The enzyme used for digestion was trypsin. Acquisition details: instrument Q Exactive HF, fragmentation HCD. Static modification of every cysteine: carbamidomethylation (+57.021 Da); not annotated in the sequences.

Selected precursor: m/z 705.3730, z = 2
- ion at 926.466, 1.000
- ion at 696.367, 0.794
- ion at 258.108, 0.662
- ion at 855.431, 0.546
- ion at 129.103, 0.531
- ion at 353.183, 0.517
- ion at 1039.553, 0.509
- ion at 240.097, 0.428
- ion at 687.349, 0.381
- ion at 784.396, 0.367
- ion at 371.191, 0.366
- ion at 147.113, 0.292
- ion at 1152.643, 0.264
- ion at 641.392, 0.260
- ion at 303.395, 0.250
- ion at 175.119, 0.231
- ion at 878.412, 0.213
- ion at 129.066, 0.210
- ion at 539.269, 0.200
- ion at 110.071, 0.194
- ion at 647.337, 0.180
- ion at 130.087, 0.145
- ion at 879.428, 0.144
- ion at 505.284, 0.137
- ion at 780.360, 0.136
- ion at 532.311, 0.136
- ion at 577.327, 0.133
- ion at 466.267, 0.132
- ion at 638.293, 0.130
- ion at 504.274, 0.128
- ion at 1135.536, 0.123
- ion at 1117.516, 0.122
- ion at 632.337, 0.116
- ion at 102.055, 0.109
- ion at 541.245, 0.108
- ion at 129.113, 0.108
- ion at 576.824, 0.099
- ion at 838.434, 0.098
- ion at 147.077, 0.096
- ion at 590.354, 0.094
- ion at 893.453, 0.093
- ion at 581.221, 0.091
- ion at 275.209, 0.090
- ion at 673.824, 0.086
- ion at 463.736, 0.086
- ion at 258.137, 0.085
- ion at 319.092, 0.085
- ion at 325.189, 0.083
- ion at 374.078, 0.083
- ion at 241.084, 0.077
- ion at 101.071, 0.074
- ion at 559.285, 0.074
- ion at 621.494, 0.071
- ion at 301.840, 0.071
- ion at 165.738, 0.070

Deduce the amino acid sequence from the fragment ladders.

The neutral mass calculated from the precursor m/z 705.3730 and charge 2+ is 1408.731 Da.

Here is the y series, read from the C-terminus and starting from water plus a proton (19.018):
y1 147.113: +128.095 = K
y2 275.209: +128.096 = K
y4 532.311: +257.102 = possibly A + W, or C(+57.02) + P, or E + Q (order not shown)
y5 647.337: +115.026 = D
y6 784.396: +137.059 = H
y7 855.431: +71.035 = A
y8 926.466: +71.035 = A
y9 1039.553: +113.087 = L/I
y10 1152.643: +113.090 = L/I
Step from the final y ion to the whole peptide (MH+): 257.10 = possibly C(+57.02) + P, or E + Q (order not shown)

b-ion ladder, read starting at the N-terminus, from a single proton (1.007):
b2 258.108: +257.101 = possibly A + W, or C(+57.02) + P, or E + Q (order not shown)
b3 371.191: +113.083 = L/I
b ion 1135.536: +764.345 = an unread stretch
Whole peptide (MH+, less water) minus the last b ion: 256.19 = maybe K + K

Sequence with mass gaps: <gap 257.101>LLAAHD<gap 257.102>KK. Mass does not tell L from I, so L stands for either.

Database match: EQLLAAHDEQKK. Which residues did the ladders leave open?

- EQ: calculated 257.101, observed 257.101
- EQ: calculated 257.101, observed 257.102
Its calculated mass is 1408.731 Da, and the precursor gives 1408.731.

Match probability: 0.99
Fragment annotation:
101.071  Imm-Q
102.055  a1
110.071  Imm-H
129.103  y1-H2O
130.087  y1-NH3
147.113  y1
240.097  b2-H2O
241.084  b2-NH3
258.108  b2
275.209  y2
353.183  b3-H2O
371.191  b3
463.736  y8 2+
466.267  b4-H2O
532.311  y4
576.824  y10 2+
577.327  y10 2+ isotope
632.337  y11-NH3 2+
647.337  y5
696.367  p-H2O 2+
784.396  y6
855.431  y7
926.466  y8
1039.553  y9
1117.516  b10-H2O
1135.536  b10
1152.643  y10